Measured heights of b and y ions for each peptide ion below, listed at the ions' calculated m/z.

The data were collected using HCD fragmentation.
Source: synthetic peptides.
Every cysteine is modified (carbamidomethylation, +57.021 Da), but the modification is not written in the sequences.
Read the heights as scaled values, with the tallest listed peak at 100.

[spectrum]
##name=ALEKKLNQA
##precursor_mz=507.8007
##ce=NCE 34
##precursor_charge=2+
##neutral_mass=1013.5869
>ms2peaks
185.128/100 "b2"
218.114/19 "y2"
314.171/8 "b3"
332.156/8 "y3"
399.248/6 "b7^2+"
415.740/13 "y7^2+"
463.277/12 "b8^2+"
472.282/56 "y8^2+"
570.361/9 "b5"
573.336/29 "y5"
683.445/23 "b6"
701.430/41 "y6"
797.488/11 "b7"
830.473/78 "y7"
943.557/6 "y8"

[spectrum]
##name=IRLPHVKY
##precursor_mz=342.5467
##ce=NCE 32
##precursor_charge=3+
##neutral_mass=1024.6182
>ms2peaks
182.081/31 "y1"
192.142/6 "b3^2+"
270.192/92 "b2"
309.198/98 "b5^2+"
310.176/45 "y2"
322.182/3 "y5^2+"
358.732/12 "b6^2+"
383.277/86 "b3"
409.245/12 "y3"
422.779/7 "b7^2+"
480.329/29 "b4"
546.303/13 "y4"
617.388/100 "b5"
716.457/12 "b6"

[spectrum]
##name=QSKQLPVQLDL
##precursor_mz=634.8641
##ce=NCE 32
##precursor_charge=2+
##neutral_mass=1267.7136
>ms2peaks
132.102/31 "y1"
216.098/9 "b2"
247.129/100 "y2"
341.698/22 "b6^2+"
344.193/9 "b3"
360.213/27 "y3"
391.232/41 "b7^2+"
455.261/50 "b8^2+"
472.251/20 "b4"
488.271/23 "y4"
511.803/7 "b9^2+"
569.317/34 "b10^2+"
585.336/95 "b5"
682.388/11 "b6"
684.393/76 "y6"
781.457/74 "b7"
797.477/8 "y7"
909.515/50 "b8"
1053.630/5 "y9"
1137.626/9 "b10"